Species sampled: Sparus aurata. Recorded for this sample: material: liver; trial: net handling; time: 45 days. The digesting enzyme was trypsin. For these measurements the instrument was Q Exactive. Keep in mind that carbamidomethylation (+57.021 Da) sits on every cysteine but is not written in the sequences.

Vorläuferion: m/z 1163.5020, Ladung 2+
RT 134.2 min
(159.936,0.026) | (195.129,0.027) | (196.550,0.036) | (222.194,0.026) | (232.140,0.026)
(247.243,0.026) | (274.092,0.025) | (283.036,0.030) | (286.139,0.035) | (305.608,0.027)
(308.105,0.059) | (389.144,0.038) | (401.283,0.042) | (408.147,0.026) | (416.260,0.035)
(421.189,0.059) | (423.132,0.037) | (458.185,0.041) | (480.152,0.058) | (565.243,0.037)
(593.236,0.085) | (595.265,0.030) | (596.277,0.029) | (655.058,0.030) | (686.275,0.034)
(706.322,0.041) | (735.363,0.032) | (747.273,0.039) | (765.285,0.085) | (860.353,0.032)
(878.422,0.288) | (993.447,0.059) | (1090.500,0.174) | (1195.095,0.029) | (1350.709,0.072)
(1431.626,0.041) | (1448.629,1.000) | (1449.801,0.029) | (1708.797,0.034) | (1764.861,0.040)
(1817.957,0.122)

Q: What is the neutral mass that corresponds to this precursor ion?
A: The m/z less the proton mass (1.00728), all multiplied by 2, is 2324.989 Da.

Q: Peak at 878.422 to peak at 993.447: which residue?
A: Gap of 115.025 observed, consistent with residue mass 115.027 for asparagine (N) with deamidation.

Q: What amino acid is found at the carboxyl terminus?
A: It is arginine (R).

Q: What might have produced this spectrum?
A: GDLGDCFIPCTPN[Deamidated]GCMELIR [almost certain, 99%]

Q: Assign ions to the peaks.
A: 286.14 -> b3; 308.11 -> int. CF; 401.28 -> y3; 421.19 -> int. CFI; 423.13 -> int. DCF; 458.19 -> b5; 480.15 -> int. GDCF; 596.28 -> y10 2+; 747.27 -> b7-H2O; 765.29 -> b7; 860.35 -> b8-H2O; 878.42 -> y7; 993.45 -> y8; 1090.50 -> y9; 1448.63 -> y12

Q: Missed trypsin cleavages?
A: No site was missed.